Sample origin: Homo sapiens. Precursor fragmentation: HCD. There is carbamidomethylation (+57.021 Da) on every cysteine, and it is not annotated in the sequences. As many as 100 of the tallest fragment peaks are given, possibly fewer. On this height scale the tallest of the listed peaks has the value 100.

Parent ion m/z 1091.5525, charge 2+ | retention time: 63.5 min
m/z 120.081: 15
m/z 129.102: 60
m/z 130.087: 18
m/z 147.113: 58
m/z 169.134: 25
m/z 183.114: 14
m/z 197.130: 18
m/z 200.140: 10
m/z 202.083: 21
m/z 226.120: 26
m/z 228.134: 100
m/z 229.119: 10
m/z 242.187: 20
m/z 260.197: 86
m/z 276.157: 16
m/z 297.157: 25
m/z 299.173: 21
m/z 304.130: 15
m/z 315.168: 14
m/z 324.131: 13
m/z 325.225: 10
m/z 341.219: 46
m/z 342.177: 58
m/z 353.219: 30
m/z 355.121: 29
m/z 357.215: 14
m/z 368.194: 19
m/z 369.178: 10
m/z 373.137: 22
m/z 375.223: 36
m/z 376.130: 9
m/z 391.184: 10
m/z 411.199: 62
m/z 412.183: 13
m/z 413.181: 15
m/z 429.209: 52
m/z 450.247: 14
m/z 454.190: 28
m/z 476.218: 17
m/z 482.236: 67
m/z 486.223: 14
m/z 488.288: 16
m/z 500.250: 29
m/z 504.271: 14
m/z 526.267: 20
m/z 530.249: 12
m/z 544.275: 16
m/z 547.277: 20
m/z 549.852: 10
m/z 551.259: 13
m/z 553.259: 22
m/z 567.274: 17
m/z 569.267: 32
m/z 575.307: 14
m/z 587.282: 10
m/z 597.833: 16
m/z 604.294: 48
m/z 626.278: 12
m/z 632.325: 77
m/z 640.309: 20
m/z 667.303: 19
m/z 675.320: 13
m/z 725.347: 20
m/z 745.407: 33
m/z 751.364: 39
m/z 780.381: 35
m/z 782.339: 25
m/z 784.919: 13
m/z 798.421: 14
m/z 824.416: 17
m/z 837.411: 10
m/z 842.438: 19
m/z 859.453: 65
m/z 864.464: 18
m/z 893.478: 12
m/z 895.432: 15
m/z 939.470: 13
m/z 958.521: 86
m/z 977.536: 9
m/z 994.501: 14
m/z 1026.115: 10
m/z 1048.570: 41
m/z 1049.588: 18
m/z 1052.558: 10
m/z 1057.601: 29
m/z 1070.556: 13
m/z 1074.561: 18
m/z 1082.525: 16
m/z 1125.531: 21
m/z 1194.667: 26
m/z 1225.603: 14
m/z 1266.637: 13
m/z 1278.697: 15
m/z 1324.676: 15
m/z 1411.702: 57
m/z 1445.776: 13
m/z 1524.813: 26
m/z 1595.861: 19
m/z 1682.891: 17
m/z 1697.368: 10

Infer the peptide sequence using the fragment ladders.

A neutral mass of 2181.090 Da follows from the precursor at m/z 1091.5525 with charge 2+.

Beginning at water plus a proton (19.018), read the y ions from the C-terminus:
y1 147.113: +128.095 = K
y2 260.197: +113.084 = L/I
y3 375.223: +115.026 = D
y4 504.271: +129.048 = E
y5 575.307: +71.036 = A
y6 632.325: +57.018 = G
y7 745.407: +113.082 = L/I
y8 859.453: +114.046 = N
y9 958.521: +99.068 = V
y10 1057.601: +99.080 = V
y11 1194.667: +137.066 = H
y13 1411.702: +217.035 = a mass that would fit C(+57.02) + G
How far from the last y ion to MH+? 770.40 = a gap of unknown composition

b ladder (N-terminus first), start = proton (1.007):
b2 228.134: +227.127 = a mass that would fit A + R, or L/I + N, or Q + V
b3 342.177: +114.043 = N
b4 429.209: +87.032 = S
b5 500.250: +71.041 = A
b6 587.282: +87.032 = S
b(n) 1125.531: +538.249 = a gap of unknown composition

Between the cleavages of b 587.282 and y 1411.702, by the precursor mass: 184.12 = a mass that would fit A + L/I

What the steps support is [gap 227.127]NSAS[gap 184.12][gap 217.035]HVVNLGAEDLK; they leave the rest open. L is written for L/I.

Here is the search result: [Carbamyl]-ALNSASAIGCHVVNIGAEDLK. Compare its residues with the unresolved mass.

227.127: [Carbamyl]-AL, 227.127 by calculation
184.12: AI, 184.121 by calculation
217.035: GC[Carbamidomethyl], 217.052 by calculation
Total: 2181.085 Da calculated, 2181.090 Da from the precursor.

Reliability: very high
Assigned peaks: 129.102 is y1-H2O, 130.087 is y1-NH3, 147.113 is y1, 200.140 is a2, 202.083 is int. NS, 228.134 is b2, 229.119 is int. DL, 242.187 is y2-H2O, 260.197 is y2, 297.157 is int. LNS-H2O, 315.168 is int. LNS, 342.177 is b3, 355.121 is int. GCH, 357.215 is y3-H2O, 373.137 is int. GAED, 375.223 is y3, 411.199 is b4-H2O, 412.183 is b4-NH3, 429.209 is b4, 450.247 is int. HVVN, 454.190 is int. GCHV, 482.236 is b5-H2O, 500.250 is b5, 504.271 is y4, 569.267 is b6-H2O, 575.307 is y5, 587.282 is b6, 597.833 is y11++, 632.325 is y6, 640.309 is b7-H2O, 745.407 is y7, 798.421 is y15++, 842.438 is y8-NH3, 859.453 is y8, 895.432 is b18-H2O++, 958.521 is y9, 1057.601 is y10, 1082.525 is precursor-H2O++, 1125.531 is b11, 1194.667 is y11, 1411.702 is y13, 1524.813 is y14